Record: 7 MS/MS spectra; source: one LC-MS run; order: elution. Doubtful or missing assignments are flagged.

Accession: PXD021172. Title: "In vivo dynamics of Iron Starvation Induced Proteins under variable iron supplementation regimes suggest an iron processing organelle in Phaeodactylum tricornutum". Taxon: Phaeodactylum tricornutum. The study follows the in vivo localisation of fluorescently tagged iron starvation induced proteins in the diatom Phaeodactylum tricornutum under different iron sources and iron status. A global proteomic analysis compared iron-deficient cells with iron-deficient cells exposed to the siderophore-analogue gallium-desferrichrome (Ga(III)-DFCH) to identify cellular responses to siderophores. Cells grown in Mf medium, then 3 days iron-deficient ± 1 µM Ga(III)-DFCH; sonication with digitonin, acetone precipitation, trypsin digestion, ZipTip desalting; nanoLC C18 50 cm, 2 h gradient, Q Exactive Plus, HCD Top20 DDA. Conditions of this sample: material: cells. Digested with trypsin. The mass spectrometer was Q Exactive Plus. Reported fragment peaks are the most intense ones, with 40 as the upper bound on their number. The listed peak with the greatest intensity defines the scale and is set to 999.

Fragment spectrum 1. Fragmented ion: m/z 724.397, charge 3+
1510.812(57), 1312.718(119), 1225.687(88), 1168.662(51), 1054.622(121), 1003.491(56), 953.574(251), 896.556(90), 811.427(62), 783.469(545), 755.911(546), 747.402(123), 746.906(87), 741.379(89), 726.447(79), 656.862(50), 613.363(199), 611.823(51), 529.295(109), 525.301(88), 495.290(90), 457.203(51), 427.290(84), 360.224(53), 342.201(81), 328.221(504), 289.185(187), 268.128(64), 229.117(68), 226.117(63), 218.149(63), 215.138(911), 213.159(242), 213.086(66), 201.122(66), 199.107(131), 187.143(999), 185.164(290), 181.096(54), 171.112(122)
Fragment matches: no ion series assigned
Peptide matches: no peptide assigned

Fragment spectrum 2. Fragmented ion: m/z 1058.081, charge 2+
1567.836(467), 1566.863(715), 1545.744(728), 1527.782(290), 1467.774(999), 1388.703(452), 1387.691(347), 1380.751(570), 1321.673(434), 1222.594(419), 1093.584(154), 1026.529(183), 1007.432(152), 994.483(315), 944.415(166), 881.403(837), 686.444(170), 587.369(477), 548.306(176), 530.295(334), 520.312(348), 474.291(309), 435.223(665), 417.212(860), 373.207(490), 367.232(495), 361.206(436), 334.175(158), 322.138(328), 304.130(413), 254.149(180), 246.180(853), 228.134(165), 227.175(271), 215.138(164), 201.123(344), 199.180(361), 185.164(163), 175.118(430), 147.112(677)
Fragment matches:
| m/z | ion |
|---|---|
| 1467.774 | y14 |
| 417.212 | b4-H2O |
| 246.180 | y2 |
| 147.112 | y1 |
| 435.223 | b4 |
| 1380.751 | y13 |
| 587.369 | y5 |
| 361.206 | y3 |
| 304.130 | int. GYT-H2O |
| 199.180 | int. LI-CO |
| 520.312 | a5 |
| 530.295 | b5-H2O |
| 322.138 | int. GYT |
| 474.291 | y4 |
| 1527.782 | b15 |
| 227.175 | int. LI |
| 548.306 | b5 |
| 686.444 | y6 |
| 215.138 | int. TL |
| 334.175 | b3 |
Peptide matches:
#1 LGYTLVSGGTDNHLVLIDVK selected as M+1 0.99
Intensity explained: 54%

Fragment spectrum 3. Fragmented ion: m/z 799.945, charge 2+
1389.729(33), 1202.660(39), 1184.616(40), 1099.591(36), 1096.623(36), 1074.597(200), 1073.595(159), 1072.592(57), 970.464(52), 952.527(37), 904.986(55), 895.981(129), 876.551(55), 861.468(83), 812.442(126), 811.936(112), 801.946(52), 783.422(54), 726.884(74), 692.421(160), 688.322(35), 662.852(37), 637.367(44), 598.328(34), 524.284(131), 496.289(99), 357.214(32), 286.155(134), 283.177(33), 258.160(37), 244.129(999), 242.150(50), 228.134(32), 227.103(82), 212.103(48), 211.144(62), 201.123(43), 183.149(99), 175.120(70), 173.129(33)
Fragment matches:
| m/z | ion |
|---|---|
| 692.421 | y6 |
| 183.149 | a2 |
| 175.120 | y1 |
| 211.144 | b2 |
| 876.551 | y8 |
| 1096.623 | y10 |
Peptide matches:
#1 PIYEGYALPHAVIR 0.55

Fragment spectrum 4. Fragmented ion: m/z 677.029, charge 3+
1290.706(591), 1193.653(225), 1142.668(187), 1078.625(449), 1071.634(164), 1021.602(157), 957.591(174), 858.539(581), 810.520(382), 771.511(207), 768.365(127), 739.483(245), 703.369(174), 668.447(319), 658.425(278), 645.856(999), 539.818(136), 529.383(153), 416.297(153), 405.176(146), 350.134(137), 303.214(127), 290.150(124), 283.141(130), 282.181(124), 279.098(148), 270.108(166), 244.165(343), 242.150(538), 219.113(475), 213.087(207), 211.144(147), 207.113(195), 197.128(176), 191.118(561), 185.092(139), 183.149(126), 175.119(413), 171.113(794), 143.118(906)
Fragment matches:
| m/z | ion |
|---|---|
| 645.856 | y11++ |
| 143.118 | a2 |
| 171.113 | b2 |
| 1290.706 | y11 |
| 858.539 | y7 |
| 191.118 | int. AF-CO |
| 242.150 | b3 |
| 219.113 | int. AF |
| 1078.625 | y9 |
| 175.119 | y1 |
| 658.425 | y5 |
| 1193.653 | y10 |
| 213.087 | int. DP |
| 771.511 | y6 |
| 703.369 | y12++ |
| 270.108 | int. PDG |
| 1021.602 | y8 |
| 529.383 | y4 |
| 416.297 | y3 |
| 279.098 | int. YD |
| 185.092 | int. DP-CO |
| 350.134 | int. AYD |
| 539.818 | y9++ |
| 303.214 | y2 |
| 290.150 | int. AFA |
Peptide matches:
#1 GLAFAYDPDGYSIEIIKR selected as M+1 0.90
Intensity explained: 75%

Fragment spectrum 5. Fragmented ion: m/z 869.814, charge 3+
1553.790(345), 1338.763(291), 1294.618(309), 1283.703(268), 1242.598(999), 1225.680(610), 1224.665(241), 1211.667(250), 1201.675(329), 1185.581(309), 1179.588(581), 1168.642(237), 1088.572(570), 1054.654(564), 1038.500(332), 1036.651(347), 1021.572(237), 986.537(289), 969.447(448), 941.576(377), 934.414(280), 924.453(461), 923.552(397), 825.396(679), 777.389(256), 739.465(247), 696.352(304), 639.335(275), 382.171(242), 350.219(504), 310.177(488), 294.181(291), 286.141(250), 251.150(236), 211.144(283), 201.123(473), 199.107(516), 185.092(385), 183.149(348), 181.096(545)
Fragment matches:
| m/z | ion |
|---|---|
| 1242.598 | y10 |
| 825.396 | y6 |
| 1054.654 | b10 |
| 310.177 | y2 |
| 924.453 | y7 |
| 923.552 | b9-H2O |
| 941.576 | b9 |
| 1036.651 | b10-H2O |
| 1553.790 | y13 |
| 1038.500 | y8 |
| 1185.581 | y9 |
| 639.335 | y5 |
| 777.389 | y13++ |
| 286.141 | int. GEV |
| 739.465 | b7 |
Peptide matches:
#1 LKLGEVVTTIPTIGFNVE(cam)TVEYK 0.20
#2 LKLGEVVTTIPTIGFNVETVE(cam)YK 0.20
Too few site-determining ions to place the modification firmly.

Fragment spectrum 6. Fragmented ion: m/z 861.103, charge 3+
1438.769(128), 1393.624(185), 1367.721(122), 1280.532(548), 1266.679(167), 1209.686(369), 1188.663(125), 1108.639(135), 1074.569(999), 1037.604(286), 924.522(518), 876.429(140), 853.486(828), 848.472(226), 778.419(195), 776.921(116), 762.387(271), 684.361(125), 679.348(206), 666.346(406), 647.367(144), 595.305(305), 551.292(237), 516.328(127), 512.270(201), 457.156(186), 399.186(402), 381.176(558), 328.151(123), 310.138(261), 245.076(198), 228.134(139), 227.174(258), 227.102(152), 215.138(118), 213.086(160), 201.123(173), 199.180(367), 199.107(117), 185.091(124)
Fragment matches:
| m/z | ion |
|---|---|
| 1074.569 | y8 |
| 1280.532 | b10 |
| 762.387 | b6 |
| 848.472 | y6 |
| 1393.624 | b11 |
| 647.367 | b5 |
| 876.429 | b7 |
| 516.328 | b4 |
Peptide matches:
#1 RVFIMDNC(cam)EDILPEWLQFVR selected as M+1 0.90
Intensity explained: 25%

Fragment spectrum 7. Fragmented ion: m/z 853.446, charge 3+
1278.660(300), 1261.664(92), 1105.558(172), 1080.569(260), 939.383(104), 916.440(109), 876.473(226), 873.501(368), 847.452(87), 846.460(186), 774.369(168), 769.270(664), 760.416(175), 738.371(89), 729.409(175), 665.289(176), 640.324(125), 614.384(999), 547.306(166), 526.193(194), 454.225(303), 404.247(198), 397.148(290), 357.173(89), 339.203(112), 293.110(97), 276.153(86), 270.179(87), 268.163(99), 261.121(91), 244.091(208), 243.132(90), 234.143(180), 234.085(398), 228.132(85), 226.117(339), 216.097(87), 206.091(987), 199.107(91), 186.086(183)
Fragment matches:
| m/z | ion |
|---|---|
| 873.501 | y8 |
| 186.086 | b2 |
| 760.416 | y7 |
| 547.306 | y5 |
| 738.371 | b7 |
| 276.153 | y2 |
Peptide matches:
#1 GQPQIDVTFDIDANGILNVSAIEK selected as M+1 0.85
Intensity explained: 12%